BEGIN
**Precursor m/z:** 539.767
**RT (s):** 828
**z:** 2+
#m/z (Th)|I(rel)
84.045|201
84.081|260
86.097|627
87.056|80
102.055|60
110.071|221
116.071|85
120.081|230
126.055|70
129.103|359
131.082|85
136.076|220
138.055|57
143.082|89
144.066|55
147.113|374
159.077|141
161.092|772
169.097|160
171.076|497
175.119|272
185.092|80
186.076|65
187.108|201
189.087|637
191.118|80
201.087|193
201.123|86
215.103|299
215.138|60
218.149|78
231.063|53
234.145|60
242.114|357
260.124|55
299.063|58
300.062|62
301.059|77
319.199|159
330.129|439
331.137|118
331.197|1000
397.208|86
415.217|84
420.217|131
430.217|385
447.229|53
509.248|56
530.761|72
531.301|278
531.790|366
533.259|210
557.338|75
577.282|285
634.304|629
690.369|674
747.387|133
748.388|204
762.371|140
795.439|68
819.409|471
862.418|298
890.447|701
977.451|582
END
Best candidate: TSAELEETAK
Confidence in the match: 0.99
Formula: C44H75N11O20
Calculated monoisotopic mass: 1077.5190 Da
Explained intensity: 45%
Backbone bonds with an ion: 7 of 9
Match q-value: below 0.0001
Protein match: Microtubule-associated protein futsch (NEZAVI_LOCUS12962, A0A9P0MW33)
Location: 1891-1900
Taxon: Nezara viridula
Measured neutral mass: 1077.519 Da
Residues the ladder does not order: T1-S2
Peak annotations: 84.045 -> immonium E-H2O, 84.081 -> immonium K-NH3, 86.097 -> immonium L/I, 102.055 -> immonium E, 129.103 -> y1-H2O, 147.113 -> y1, 161.092 -> a2, 171.076 -> b2-H2O, 189.087 -> b2, 201.123 -> y2-NH3, 218.149 -> y2, 242.114 -> b3-H2O, 260.124 -> b3, 319.199 -> y3, 530.761 -> precursor-H2O++, 577.282 -> y5, 690.369 -> y6, 819.409 -> y7, 890.447 -> y8
Likely also present: VNDITSDPSK (2+), giving 234.145 -> y2, 331.197 -> y3, 533.259 -> y5, 634.304 -> y6, 747.387 -> y7, 862.418 -> y8

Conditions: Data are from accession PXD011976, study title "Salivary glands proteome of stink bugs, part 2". Sample: Nezara viridula. Experimental condition: material: salivary glands; sex and stage: mature female; extract: soluble protein extract, trypsin digest. enzyme=trypsin. The instrument in this experiment was Q Exactive Plus.